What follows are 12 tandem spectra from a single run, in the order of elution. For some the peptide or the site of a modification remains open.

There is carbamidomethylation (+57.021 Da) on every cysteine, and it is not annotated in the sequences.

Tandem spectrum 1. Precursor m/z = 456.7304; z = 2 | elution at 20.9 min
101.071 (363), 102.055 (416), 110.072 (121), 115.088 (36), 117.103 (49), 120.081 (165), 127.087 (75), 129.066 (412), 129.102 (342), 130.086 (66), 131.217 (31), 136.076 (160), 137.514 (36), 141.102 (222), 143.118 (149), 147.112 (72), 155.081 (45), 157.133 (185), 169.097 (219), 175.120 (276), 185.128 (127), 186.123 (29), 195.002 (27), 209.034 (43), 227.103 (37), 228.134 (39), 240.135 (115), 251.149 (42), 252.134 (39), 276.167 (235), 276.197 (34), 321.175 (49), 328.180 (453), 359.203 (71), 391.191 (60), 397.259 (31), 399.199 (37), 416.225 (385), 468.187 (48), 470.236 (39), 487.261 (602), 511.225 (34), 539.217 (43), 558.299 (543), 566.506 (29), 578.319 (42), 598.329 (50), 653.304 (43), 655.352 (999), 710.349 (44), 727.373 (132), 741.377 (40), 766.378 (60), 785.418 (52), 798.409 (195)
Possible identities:
1. GAEPAAGPSR (99%)
Precursor error: +0.2 ppm; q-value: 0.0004; Measured neutral mass: 911.446 Da
Assignments:
101.071	a2
102.055	immonium E
127.087	internal-GP-CO
129.066	b2
141.102	internal-PA-CO
155.081	internal-GP
169.097	internal-PA
175.120	y1
227.103	internal-EP
240.135	internal-PAA
328.180	y7²⁺
359.203	y3
399.199	y4-NH3
416.225	y4
470.236	y5-NH3
487.261	y5
558.299	y6
655.352	y7
766.378	y8-H2O

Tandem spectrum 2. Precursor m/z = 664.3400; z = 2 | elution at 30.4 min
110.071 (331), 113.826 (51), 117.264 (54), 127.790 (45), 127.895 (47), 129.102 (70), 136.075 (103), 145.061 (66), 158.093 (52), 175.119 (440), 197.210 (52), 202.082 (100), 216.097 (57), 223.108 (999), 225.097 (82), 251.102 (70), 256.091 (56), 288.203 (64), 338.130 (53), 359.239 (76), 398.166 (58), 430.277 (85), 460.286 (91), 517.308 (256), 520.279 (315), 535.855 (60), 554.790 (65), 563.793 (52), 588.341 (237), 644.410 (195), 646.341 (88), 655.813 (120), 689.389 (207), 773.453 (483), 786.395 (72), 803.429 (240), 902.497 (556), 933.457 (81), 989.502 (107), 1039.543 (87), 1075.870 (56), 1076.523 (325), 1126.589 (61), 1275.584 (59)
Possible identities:
1. NSSHEEAITALR (90%)
Precursor error: +9.5 ppm; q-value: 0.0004; Measured neutral mass: 1326.665 Da
Assignments:
110.071	immonium H
158.093	y1-NH3
175.119	y1
202.082	b2
225.097	internal-SH
288.203	y2
359.239	y3
460.286	y4
520.279	y9²⁺
554.790	y10-H2O²⁺
563.793	y10²⁺
644.410	y6
655.813	prec-NH3²⁺
773.453	y7
902.497	y8
1039.543	y9
1126.589	y10

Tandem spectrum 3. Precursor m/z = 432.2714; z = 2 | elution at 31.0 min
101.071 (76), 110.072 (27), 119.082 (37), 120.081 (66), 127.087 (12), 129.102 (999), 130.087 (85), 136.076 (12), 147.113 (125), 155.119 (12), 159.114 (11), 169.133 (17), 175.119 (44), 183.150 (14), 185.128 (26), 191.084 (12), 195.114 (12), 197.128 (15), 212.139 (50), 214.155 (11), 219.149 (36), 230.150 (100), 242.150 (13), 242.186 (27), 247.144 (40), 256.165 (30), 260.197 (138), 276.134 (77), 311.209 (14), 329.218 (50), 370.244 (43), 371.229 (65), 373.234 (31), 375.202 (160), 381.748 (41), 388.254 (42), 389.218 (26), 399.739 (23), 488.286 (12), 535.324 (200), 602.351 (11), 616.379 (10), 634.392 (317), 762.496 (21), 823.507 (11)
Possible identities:
1. TKVFQLK (99%)
Precursor error: +0.7 ppm; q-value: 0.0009; Measured neutral mass: 862.528 Da
Assignments:
101.071	immonium Q
120.081	immonium F
129.102	y1-H2O
130.087	y1-NH3
147.113	y1
212.139	b2-H2O
214.155	internal-QL-CO
219.149	internal-VF-CO
230.150	b2
242.150	internal-QL
242.186	y2-H2O
247.144	internal-VF
260.197	y2
276.134	internal-FQ
311.209	b3-H2O
329.218	b3
370.244	y3-H2O
371.229	y3-NH3
373.234	y6-NH3²⁺
375.202	internal-VFQ
381.748	y6²⁺
388.254	y3
389.218	internal-FQL
488.286	internal-VFQL
535.324	y4
634.392	y5

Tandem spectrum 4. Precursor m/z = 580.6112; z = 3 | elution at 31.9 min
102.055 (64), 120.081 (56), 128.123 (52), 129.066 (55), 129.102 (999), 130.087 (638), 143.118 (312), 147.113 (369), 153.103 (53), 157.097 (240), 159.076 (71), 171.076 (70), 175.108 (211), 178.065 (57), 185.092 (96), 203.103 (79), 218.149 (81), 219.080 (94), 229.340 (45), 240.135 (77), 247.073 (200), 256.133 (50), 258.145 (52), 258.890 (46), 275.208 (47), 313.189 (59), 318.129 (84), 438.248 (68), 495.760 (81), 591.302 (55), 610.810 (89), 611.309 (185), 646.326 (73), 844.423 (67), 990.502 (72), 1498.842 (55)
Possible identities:
1. TTDMAPSKETEM(ox)ALAK (90%)
Precursor error: +0.0 ppm; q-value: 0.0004; Measured neutral mass: 1738.812 Da
Assignments:
102.055	immonium E
129.102	y1-H2O
130.087	y1-NH3
147.113	y1
175.108	a2
185.092	b2-H2O
203.103	b2
218.149	y2
313.189	internal-PSK
318.129	b3
610.810	y11²⁺
646.326	y12²⁺

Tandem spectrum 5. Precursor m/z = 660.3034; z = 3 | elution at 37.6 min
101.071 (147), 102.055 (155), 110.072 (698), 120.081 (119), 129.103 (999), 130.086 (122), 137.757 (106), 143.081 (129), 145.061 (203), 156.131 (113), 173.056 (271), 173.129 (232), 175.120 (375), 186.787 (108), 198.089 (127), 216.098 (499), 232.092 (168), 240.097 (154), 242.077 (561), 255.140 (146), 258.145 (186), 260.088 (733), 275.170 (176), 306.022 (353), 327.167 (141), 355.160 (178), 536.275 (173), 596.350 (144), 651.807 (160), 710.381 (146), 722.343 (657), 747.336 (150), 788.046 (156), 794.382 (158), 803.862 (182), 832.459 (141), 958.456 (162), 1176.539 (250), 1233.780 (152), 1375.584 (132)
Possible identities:
1. DGSINTSQSMHVGEFNQK (90%)
Precursor error: +1.7 ppm; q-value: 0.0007; Measured neutral mass: 1977.888 Da
Assignments:
101.071	immonium Q
102.055	immonium E
110.072	immonium H
120.081	immonium F
129.103	y1-H2O
130.086	y1-NH3
145.061	a2
173.056	b2
216.098	internal-NT
232.092	a3
242.077	b3-H2O
258.145	y2-NH3
260.088	b3
275.170	y2
355.160	b4-H2O
536.275	y4
722.343	y6
803.862	y14²⁺
958.456	y8
1176.539	y10

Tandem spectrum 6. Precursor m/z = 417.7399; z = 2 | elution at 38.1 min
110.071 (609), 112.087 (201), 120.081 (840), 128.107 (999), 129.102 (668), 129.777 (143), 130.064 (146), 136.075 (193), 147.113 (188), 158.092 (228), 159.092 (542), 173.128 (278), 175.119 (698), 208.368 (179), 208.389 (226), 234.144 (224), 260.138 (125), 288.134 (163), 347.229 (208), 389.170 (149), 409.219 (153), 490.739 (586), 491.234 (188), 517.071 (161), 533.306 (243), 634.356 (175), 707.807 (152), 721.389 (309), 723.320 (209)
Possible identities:
1. LSTWISK (99%)
Precursor error: +0.7 ppm; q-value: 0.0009; Measured neutral mass: 833.465 Da
Assignments:
129.102	y1-H2O
147.113	y1
159.092	immonium W
173.128	a2
234.144	y2
347.229	y3
533.306	y4
634.356	y5
721.389	y6

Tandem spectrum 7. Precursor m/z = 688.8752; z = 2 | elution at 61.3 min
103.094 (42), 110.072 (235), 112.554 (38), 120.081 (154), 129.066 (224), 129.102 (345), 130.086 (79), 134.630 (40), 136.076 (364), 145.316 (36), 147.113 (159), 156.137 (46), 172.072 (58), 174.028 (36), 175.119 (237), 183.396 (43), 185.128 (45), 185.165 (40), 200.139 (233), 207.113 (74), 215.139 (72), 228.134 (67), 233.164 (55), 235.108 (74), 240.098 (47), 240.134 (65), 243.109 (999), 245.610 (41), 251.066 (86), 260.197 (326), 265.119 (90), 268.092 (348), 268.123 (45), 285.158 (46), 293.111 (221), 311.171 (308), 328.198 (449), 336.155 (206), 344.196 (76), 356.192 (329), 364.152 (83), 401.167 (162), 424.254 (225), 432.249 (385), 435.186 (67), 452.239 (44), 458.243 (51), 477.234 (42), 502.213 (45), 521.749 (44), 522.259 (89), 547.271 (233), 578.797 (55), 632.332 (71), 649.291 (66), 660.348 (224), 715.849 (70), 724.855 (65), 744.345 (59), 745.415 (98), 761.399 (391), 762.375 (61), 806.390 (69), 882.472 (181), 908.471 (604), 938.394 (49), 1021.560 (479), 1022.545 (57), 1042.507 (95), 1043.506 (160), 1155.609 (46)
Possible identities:
1. AGNILFTLDGDIK (99%)
Precursor error: +0.8 ppm; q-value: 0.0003; Measured neutral mass: 1375.736 Da
Assignments:
120.081	immonium F
129.066	b2
129.102	y1-H2O
130.086	y1-NH3
147.113	y1
172.072	internal-GN
200.139	internal-NI-CO
215.139	internal-TL
228.134	internal-NI
243.109	b3
260.197	y2
285.158	internal-GNI
328.198	a4
356.192	b4
401.167	internal-LDGD
432.249	y4
477.234	internal-FTLD
547.271	y5
660.348	y6
761.399	y7
908.471	y8
1021.560	y9

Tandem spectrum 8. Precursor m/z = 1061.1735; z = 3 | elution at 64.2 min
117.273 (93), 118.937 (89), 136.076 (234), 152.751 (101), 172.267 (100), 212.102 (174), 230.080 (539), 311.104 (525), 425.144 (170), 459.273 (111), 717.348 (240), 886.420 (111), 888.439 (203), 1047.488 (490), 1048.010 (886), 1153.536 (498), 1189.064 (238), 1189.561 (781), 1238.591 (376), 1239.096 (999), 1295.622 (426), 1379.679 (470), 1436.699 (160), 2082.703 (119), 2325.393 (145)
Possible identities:
1. YM(ox)NPAIVAPDGFDIIDMTAGGQINSDQRR (90%)
Precursor error: +0.6 ppm; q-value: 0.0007; Measured neutral mass: 3180.499 Da
Assignments:
136.076	immonium Y
311.104	b2
425.144	b3
459.273	y3
717.348	y13²⁺
1047.488	y19²⁺
1153.536	y21²⁺
1189.064	y22²⁺
1238.591	y23²⁺
1239.096	y23²⁺ isotope

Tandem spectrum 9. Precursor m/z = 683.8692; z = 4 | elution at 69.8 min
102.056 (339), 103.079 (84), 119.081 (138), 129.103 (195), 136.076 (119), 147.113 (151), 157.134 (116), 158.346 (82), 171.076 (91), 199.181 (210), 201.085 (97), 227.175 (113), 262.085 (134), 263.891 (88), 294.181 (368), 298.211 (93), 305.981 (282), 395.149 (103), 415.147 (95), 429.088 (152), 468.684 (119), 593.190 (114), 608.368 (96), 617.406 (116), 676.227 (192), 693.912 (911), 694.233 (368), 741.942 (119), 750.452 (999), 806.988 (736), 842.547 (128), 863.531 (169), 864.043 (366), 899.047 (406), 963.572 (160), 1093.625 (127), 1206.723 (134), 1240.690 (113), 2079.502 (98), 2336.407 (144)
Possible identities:
1. TCESDTLEALLLTASERPKPLLFK (99%)
Precursor error: +0.4 ppm; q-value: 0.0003; Measured neutral mass: 2731.448 Da
Assignments:
102.056	immonium E
129.103	y1-H2O
147.113	y1
199.181	internal-LL-CO
201.085	internal-EA
227.175	internal-LL
262.085	b2
294.181	y2
298.211	internal-ALL
593.190	b5
617.406	y5
676.227	b6-H2O
693.912	y12²⁺
694.233	b6
741.942	y13-NH3²⁺
750.452	y13²⁺
806.988	y14²⁺
842.547	y7
863.531	y15²⁺
899.047	y16²⁺
963.572	y17²⁺

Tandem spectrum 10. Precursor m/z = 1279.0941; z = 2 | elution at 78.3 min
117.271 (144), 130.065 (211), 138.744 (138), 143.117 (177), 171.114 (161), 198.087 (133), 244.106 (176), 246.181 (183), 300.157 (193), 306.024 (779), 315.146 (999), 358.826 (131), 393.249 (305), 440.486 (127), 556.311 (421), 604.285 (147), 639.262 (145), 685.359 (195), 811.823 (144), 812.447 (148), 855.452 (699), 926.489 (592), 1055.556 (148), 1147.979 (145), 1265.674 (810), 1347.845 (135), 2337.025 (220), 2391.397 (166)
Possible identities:
1. AWGLEMNCDTNPLEAGLEYFVK (90%)
Precursor error: +2.8 ppm; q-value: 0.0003; Measured neutral mass: 2556.174 Da
Assignments:
143.117	internal-GL-CO
171.114	internal-GL
244.106	internal-WG
246.181	y2
300.157	internal-GLE
315.146	b3
393.249	y3
556.311	y4
685.359	y5
855.452	y7
926.489	y8
1055.556	y9
1265.674	y11

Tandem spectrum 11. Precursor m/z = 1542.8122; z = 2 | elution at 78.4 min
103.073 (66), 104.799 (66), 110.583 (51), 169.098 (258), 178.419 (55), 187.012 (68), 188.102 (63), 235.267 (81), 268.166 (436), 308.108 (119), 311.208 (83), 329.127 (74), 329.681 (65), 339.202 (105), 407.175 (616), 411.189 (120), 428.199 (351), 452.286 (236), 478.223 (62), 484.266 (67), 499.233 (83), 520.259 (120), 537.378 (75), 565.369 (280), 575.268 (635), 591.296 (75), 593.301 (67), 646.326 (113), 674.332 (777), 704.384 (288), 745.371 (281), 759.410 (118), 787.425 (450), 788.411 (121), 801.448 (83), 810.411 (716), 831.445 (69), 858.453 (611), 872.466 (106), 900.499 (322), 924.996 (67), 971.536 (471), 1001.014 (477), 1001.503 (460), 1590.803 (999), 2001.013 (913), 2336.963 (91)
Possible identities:
1. LIAPAVCFVIPPTDPEALALADSLGSQYR (60%)
2. another sequence or form (40%)
Measured neutral mass: 3083.610 Da
Assignments:
268.166	internal-PAV
339.202	internal-APAV
407.175	internal-VCF
411.189	internal-PPTD
520.259	internal-CFVI
537.378	a6
565.369	b6
674.332	internal-PAVCFV
810.411	y7
872.466	b8
971.536	b9
1001.014	y19²⁺
1590.803	y15
2001.013	y19

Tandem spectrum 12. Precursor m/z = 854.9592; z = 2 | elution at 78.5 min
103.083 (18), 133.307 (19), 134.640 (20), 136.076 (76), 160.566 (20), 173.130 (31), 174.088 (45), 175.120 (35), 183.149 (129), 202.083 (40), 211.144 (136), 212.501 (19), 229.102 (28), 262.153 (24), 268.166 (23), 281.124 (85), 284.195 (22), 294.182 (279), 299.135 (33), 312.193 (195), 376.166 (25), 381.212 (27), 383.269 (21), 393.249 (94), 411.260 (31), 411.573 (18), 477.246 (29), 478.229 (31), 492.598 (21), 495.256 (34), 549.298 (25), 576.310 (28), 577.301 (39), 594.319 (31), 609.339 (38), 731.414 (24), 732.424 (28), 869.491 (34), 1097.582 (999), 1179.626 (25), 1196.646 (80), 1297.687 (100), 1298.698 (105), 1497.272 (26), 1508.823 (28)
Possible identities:
1. NSPLTVPMFLSLFSR (99%)
Precursor error: +1.2 ppm; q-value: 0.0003; Measured neutral mass: 1707.904 Da
Assignments:
174.088	a2
175.120	y1
183.149	internal-PL-CO
202.083	b2
211.144	internal-PL
229.102	internal-PM
262.153	y2
281.124	b3-H2O
294.182	internal-PLT-H2O
299.135	b3
312.193	internal-PLT
411.260	internal-PLTV
495.256	b5-H2O
549.298	y9²⁺
594.319	b6-H2O
609.339	y5
869.491	y7
1097.582	y9
1179.626	y10-NH3
1196.646	y10
1297.687	y11
1298.698	y11 isotope

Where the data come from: Material from Homo sapiens was analysed. Sample conditions: run type: fraction series; material: kidney cortex biopsy, pooled; fraction: gel slice 05. Protein cleavage by trypsin. The mass spectrometer used for acquisition was Q Exactive HF.